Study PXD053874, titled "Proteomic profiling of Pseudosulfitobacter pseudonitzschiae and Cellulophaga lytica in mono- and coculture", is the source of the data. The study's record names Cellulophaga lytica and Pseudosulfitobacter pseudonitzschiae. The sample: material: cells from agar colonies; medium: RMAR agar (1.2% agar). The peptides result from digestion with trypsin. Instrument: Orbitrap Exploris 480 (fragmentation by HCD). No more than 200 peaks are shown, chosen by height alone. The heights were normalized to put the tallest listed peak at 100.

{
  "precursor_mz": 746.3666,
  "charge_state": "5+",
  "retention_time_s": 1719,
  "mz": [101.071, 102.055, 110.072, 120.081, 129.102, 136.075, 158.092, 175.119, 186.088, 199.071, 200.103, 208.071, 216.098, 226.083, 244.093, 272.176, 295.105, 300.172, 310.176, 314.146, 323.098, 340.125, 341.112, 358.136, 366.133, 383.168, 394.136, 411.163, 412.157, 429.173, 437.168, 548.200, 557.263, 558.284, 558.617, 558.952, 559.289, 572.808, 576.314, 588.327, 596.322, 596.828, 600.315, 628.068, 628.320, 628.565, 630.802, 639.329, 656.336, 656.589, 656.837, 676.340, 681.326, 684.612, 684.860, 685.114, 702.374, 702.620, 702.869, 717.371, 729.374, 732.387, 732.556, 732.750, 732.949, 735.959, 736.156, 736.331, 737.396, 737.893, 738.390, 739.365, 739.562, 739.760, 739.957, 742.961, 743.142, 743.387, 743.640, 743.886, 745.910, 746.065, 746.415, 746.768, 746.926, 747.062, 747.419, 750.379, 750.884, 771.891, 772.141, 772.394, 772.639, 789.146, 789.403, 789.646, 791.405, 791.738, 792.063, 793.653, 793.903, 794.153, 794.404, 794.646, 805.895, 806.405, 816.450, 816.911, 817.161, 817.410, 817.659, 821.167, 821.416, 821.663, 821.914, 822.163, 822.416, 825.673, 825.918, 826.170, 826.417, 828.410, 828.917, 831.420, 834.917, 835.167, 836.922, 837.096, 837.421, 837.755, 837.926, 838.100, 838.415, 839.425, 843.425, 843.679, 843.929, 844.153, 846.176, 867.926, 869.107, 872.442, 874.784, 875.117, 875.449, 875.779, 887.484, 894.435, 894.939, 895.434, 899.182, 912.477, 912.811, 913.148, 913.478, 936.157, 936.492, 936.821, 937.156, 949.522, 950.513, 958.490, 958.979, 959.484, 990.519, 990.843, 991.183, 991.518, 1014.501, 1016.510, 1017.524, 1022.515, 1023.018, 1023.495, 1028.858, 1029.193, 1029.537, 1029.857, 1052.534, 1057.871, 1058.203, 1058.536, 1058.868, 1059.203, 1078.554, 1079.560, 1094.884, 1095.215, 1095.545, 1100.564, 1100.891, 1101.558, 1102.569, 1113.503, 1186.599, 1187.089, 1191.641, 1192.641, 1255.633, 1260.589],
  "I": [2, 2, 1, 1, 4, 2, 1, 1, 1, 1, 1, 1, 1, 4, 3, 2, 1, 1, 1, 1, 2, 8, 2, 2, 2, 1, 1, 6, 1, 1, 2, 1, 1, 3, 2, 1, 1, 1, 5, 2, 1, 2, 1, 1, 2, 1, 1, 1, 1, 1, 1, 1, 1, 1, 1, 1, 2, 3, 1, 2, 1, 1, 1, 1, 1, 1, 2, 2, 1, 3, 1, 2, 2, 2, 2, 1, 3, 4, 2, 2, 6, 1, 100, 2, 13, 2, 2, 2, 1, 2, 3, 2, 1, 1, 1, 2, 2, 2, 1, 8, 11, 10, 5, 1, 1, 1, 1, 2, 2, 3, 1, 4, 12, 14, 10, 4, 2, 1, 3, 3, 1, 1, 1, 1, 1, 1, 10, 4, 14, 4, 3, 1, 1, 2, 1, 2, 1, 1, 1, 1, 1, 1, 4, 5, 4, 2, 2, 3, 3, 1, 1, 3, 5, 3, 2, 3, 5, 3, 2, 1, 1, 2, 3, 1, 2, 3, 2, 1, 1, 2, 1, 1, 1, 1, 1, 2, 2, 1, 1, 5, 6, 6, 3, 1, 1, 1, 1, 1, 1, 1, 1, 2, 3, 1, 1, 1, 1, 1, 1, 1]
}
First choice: ENNAQSDYAIIHNTLQKDPTNSEKEAVEHIYR 99%
Mods: none | Formula: C159H247N47O57 | Calculated monoisotopic mass: 3726.7874 Da | Source protein: DNA-directed RNA polymerase subunit beta (rpoB, F0RA30) | Organism: Cellulophaga lytica | Measured neutral mass: 3726.797 Da | Order not shown by the fragments: E1-N2, N13-L15, P19-E23, H29-Y31
Marked peaks: y(1) 175.119; y(4) 588.327; y(5) 717.371; y(6) 816.450; y(7) 887.484; y(8) 1016.510; y(9)++ 572.808; y(14)++ 836.922; y(14)+++ 558.284; y(15)++ 894.435; y(16)++ 958.490; y(16)+++ 639.329; y(17)++ 1022.515; y(20)++ 1186.599; y(20)+++ 791.405; y(21)+++ 837.096; y(22)+++ 874.784; y(23)+++ 912.477; y(24)+++ 936.157; y(25)+++ 990.519; y(26)+++ 1028.858; y(27)+++ 1057.871; y(28)+++ 1100.564; b(2) 244.093; b(3) 358.136; b(4) 429.173; y(1)-NH3 158.092; y(10)-H2O 1255.633; y(10)-H2O++ 628.320; y(14)-NH3++ 828.410; b(2)-H2O 226.083; b(3)-H2O 340.125; b(3)-NH3 341.112; b(4)-H2O 411.163; a(1) 102.055; a(2) 216.098; p-NH3^5 742.961; int. NAQ 314.146; int. SDY 366.133; int. SDYA 437.168; Imm-Q 101.071; Imm-H 110.072; Imm-Y 136.075; y(14)+++ isotope 558.617; y(14)+++ 2nd isotope 558.952; y(14)+++ 3rd isotope 559.289; y(20)+++ isotope 791.738; y(14)-NH3++ isotope 828.917; y(14)++ isotope 837.421; y(14)++ 2nd isotope 837.926; y(22)+++ isotope 875.117; y(22)+++ 2nd isotope 875.449; y(22)+++ 3rd isotope 875.779; y(15)++ isotope 894.939; y(15)++ 2nd isotope 895.434; y(23)+++ isotope 912.811; y(23)+++ 2nd isotope 913.148; y(23)+++ 3rd isotope 913.478; y(24)+++ isotope 936.492; y(24)+++ 2nd isotope 936.821; y(24)+++ 3rd isotope 937.156; y(17)++ isotope 1023.018; y(26)+++ isotope 1029.193; y(26)+++ 2nd isotope 1029.537; y(27)+++ isotope 1058.203; y(27)+++ 2nd isotope 1058.536; y(27)+++ 3rd isotope 1058.868; y(28)+++ isotope 1100.891